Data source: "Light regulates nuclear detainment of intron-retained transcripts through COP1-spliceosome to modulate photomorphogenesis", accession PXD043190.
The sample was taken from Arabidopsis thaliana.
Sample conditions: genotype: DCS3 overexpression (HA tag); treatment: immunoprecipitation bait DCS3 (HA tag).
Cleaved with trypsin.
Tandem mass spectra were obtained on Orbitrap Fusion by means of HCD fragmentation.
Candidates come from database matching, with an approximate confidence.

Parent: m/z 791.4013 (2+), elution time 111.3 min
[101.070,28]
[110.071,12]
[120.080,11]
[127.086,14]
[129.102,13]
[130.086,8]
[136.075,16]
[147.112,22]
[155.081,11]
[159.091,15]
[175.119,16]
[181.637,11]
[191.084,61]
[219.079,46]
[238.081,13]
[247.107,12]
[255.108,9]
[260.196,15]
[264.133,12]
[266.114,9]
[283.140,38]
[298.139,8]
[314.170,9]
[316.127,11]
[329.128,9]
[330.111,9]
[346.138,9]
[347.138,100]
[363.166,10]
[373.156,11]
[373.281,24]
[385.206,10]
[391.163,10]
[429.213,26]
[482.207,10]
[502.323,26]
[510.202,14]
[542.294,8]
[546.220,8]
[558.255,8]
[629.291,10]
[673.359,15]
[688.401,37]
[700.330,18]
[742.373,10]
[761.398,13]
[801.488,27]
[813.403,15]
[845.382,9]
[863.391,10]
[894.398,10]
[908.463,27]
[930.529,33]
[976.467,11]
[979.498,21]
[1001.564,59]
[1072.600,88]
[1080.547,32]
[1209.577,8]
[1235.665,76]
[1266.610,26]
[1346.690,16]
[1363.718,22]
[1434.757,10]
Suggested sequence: M[Oxidation]AQYAAELWELLK 0.99
Modifications: oxidation on M1; Chemical formula: C73H112N16O21S; Calculated mass: 1580.7909 Da; Precursor error: -1.8 ppm; Intensity explained: 71%; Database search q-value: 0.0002
Peak identities: 101.070 -> imm(Q) | 129.102 -> y1-H2O | 130.086 -> y1-NH3 | 136.075 -> imm(Y) | 147.112 -> y1 | 155.081 -> b2-CH4SO | 159.091 -> imm(W) | 191.084 -> a2 | 219.079 -> b2 | 260.196 -> y2 | 283.140 -> b3-CH4SO | 314.170 -> internal AEL | 316.127 -> internal WE | 329.128 -> b3-H2O | 330.111 -> b3-NH3 | 347.138 -> b3 | 363.166 -> internal AQY | 373.281 -> y3 | 385.206 -> internal AAEL | 429.213 -> internal ELW | 482.207 -> a4 | 502.323 -> y4 | 510.202 -> b4 | 542.294 -> internal LWEL | 558.255 -> internal ELWE | 673.359 -> y11-H2O 2+ | 688.401 -> y5 | 801.488 -> y6 | 894.398 -> b8 | 930.529 -> y7 | 1001.564 -> y8 | 1072.600 -> y9 | 1235.665 -> y10 | 1346.690 -> y11-NH3 | 1363.718 -> y11 | 1434.757 -> y12